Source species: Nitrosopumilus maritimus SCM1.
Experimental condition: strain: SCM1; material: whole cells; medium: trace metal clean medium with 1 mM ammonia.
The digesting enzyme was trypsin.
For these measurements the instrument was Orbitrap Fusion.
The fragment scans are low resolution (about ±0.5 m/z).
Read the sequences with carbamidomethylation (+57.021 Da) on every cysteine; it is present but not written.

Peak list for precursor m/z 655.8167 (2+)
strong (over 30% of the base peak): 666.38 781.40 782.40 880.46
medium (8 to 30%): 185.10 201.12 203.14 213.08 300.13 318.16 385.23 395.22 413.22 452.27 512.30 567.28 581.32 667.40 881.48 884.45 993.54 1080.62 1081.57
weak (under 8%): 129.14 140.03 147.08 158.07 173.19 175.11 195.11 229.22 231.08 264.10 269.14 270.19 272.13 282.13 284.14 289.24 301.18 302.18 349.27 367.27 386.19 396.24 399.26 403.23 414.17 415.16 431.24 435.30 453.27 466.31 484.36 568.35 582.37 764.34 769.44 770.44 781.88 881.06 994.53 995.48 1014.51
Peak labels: {"y1": 175.11, "y2": 289.24, "y3": 452.27, "y4": 567.28, "y5": 666.38, "y6": 781.40, "y7": 880.46, "y8": 993.54, "y9": 1080.62, "b2": 231.08, "b3": 318.16, "b4": 431.24, "y1-NH3": 158.07, "y2-NH3": 272.13, "y3-NH3": 435.30, "y6-NH3": 764.34, "b2-H2O": 213.08, "b3-H2O": 300.13, "b4-H2O": 413.22, "b5-H2O": 512.30, "a2": 203.14, "a4": 403.23, "b4-H2O 13C": 414.17, "y3 13C": 453.27, "y4 13C": 568.35, "y5 13C": 667.40, "y9 13C": 1081.57}
Assignment: ETSLVDVDYNR [99%]
Modified residues: none; Chemical formula: C55H87N15O22; Mass error: +2.9 ppm; Matched intensity: 63%; Bonds covered: 9 of 10; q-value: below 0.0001; Organism: Nitrosopumilus maritimus; Observed mass: 1309.619 Da; Stretches of unproven order: E1-T2